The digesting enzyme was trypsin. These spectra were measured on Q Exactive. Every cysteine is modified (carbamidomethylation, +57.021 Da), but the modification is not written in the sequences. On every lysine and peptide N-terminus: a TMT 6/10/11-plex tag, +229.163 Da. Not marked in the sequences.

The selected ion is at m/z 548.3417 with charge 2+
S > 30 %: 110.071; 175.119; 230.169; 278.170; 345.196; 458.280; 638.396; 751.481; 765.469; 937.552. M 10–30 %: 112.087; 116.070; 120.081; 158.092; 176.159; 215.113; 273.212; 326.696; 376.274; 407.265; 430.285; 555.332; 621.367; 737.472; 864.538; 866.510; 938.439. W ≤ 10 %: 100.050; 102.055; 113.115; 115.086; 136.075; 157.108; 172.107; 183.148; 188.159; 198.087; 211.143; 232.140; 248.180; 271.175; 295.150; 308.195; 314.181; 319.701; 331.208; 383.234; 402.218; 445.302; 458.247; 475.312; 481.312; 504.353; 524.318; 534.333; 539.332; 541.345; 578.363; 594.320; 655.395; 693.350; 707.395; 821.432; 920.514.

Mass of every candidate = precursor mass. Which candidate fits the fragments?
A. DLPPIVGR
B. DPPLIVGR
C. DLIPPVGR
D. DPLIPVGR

Answer: A
For the b and y ions, the match counts are 13 for A, 7 for B, 10 for C and 10 for D.

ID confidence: near certain, 99%
Ions assigned: 112.087: immonium R-NH3, 157.108: y1-H2O, 158.092: y1-NH3, 175.119: y1, 183.148: internal-LP-CO, 211.143: internal-LP, 215.113: y2-NH3, 230.169: whole tag, 232.140: y2, 271.175: y5²⁺, 308.195: internal-LPP, 314.181: y3-NH3, 319.701: y6²⁺, 331.208: y3, 345.196: b1, 407.265: internal-PPIV, 430.285: a2, 458.280: b2, 524.318: y5-NH3, 539.332: precursor-H2O²⁺, 541.345: y5, 555.332: b3, 621.367: y6-NH3, 638.396: y6, 737.472: a5, 751.481: y7, 765.469: b5, 864.538: b6